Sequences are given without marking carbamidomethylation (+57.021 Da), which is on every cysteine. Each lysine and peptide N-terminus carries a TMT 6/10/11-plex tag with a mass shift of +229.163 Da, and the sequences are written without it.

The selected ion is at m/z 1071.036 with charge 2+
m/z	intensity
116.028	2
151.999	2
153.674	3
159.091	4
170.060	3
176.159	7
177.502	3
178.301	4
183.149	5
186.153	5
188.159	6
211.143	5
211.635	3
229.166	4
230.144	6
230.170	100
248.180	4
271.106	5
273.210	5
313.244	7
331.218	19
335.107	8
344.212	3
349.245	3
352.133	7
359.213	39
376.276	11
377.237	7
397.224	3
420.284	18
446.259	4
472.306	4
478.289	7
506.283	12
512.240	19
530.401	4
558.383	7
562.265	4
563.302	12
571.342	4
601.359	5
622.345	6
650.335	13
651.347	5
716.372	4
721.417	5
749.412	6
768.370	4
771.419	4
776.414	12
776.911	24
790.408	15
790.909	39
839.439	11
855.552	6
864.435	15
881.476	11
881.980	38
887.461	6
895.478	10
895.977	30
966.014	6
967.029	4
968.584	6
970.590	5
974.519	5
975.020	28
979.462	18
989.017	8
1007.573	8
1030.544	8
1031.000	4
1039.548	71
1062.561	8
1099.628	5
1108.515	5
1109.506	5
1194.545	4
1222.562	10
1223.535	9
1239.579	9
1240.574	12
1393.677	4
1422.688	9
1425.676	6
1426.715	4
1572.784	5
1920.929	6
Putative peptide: EFGSVDDENKPIW[Oxidation]M
Certainty: 0.95
Also possible: none
Modifications: oxidation on W13
Molecular formula: C90[13C]8H147N19[15N]2O30S
Monoisotopic mass: 2140.0553 Da
Intensity explained: 33%
Peptide ends: one end was not made by the enzyme
Residues whose order the peaks leave open: P11-I12, W13-M14
Fragment annotation:
| m/z | ion |
|---|---|
| 352.133 | y2 |
| 562.265 | y4 |
| 359.213 | b1 |
| 506.283 | b2 |
| 563.302 | b3 |
| 650.335 | b4 |
| 749.412 | b5 |
| 864.435 | b6 |
| 979.462 | b7 |
| 1108.515 | b8 |
| 1222.562 | b9 |
| 790.408 | b10^2 |
| 895.478 | b12^2 |
| 331.218 | a1 |
| 478.289 | a2 |
| 622.345 | a4 |
| 1194.545 | a9 |
| 159.091 | W immonium |
| 230.170 | tag ion |

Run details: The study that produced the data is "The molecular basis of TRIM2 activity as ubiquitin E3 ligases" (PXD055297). Species in the dataset: Homo sapiens and Mus musculus. Experimental condition: method: TMT isobaric labelling, high pH reversed-phase fractionation, nanoLC-MS/MS DDA; fraction: fraction 11. Proteolytic enzyme: trypsin. Precursor fragmentation: HCD.